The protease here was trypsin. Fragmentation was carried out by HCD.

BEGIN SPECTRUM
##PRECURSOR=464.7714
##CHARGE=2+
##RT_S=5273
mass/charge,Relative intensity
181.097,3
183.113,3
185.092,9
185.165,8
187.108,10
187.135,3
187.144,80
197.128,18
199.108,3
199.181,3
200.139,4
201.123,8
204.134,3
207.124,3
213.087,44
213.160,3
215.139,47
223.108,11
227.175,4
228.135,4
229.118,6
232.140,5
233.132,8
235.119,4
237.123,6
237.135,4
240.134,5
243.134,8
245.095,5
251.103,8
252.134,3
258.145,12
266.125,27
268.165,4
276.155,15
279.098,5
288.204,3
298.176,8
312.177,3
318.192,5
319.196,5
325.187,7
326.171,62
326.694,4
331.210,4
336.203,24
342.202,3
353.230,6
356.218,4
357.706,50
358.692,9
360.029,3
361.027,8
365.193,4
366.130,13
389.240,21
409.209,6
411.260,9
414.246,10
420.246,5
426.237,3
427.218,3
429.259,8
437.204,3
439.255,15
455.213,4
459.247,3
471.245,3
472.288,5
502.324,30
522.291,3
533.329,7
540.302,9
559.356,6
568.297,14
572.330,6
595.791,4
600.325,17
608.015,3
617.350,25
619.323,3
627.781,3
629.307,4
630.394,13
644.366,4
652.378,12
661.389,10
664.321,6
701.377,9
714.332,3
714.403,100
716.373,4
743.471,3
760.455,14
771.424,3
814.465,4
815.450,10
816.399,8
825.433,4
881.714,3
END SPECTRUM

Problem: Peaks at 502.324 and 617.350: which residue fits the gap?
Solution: Delta = 115.026; match: aspartate (D) (residue mass 115.027).

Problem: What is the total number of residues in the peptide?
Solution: The peptide has 8 residues.

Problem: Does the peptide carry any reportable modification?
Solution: No modification to report.

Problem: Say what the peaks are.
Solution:
  181.097 int(TP-H2O)
  185.092 int(PD-CO)
  187.144 a2
  197.128 b2-H2O
  199.108 int(TP)
  199.181 int(IL-CO)
  201.123 int(DI-CO)
  213.087 int(PD)
  215.139 b2
  227.175 int(IL)
  229.118 int(DI)
  243.134 int(LE)
  258.145 y2-H2O
  276.155 y2
  326.171 int(PDI)
  342.202 int(DIL)
  356.218 int(ILE)
  357.706 y6 2+
  389.240 y3
  409.209 b4-H2O
  427.218 b4
  439.255 int(PDIL)
  471.245 int(DILE)
  502.324 y4
  522.291 b5-H2O
  540.302 b5
  568.297 int(PDILE)
  600.325 y5-NH3
  617.350 y5
  714.403 y6
  815.450 y7

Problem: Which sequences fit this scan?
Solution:
#1 ITPDILEK, probability 99%

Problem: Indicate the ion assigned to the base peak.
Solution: Peak m/z 714.403 -> y6: the last 6 residues (PDILEK), charge 1+.